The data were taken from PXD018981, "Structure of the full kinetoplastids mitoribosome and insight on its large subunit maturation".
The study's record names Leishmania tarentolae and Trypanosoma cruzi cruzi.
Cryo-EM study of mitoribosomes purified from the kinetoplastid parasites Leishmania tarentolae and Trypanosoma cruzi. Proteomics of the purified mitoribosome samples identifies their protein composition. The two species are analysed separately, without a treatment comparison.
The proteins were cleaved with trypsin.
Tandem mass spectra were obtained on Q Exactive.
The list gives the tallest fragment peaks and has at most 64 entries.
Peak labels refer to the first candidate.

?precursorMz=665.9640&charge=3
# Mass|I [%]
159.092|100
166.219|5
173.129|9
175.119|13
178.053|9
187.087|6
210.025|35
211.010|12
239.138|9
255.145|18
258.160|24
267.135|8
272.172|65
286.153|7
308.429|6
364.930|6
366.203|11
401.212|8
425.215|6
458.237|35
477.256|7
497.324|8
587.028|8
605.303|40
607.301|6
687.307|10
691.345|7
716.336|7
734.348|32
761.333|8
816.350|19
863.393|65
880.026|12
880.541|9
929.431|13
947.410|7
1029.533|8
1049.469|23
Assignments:
175.119 y1
272.172 y2
401.212 y3
458.237 y4
605.303 y5
734.348 y6
863.393 y7
1049.469 y8
286.153 b2
761.333 b6
947.410 b7
255.145 y2-NH3
716.336 y6-H2O
258.160 a2
159.092 immonium W
Proposed peptide: WVETMNWWEEFGEPR
P(correct): 99%
Calculated monoisotopic mass: 1994.8621 Da
Intensity explained: 66%
Source protein: C2H2-type domain-containing protein (C3747_96g86, A0A2V2WH96)
Position in protein: 87-101
Measured neutral mass: 1994.870 Da
Residues whose order the peaks leave open: W1-V2, E3-N6